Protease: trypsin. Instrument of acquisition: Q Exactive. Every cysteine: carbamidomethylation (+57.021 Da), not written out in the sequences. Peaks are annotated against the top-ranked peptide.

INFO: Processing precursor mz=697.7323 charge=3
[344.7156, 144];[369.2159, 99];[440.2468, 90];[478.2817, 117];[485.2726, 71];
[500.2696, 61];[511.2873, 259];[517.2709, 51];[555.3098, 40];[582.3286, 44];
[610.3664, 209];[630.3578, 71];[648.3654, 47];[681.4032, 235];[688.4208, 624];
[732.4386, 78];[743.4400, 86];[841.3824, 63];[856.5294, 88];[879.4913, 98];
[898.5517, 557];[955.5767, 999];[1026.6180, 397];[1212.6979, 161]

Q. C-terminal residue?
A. Arginine [R].

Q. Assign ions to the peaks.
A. y4 at 478.28 | y6 +PI at 688.42 | y6 2+ at 344.72 | y8 +PL at 898.55 | y9 +G at 955.58 | y10 +A at 1026.62 | y11 +W at 1212.70 | b4 at 369.22 | b5 +A at 440.25 | b6 +A at 511.29 | b7 +V at 610.37 | b8 +A at 681.40 | b10 +PT at 879.49 | y12-H2O 2+ at 648.37

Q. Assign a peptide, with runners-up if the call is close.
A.
#1 PSAIAAVAPTWAGPLPIVFGR - very high

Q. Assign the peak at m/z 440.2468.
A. At m/z 440.2468 the ion is b5, which denotes the first 5 residues (PSAIA), charge 1+.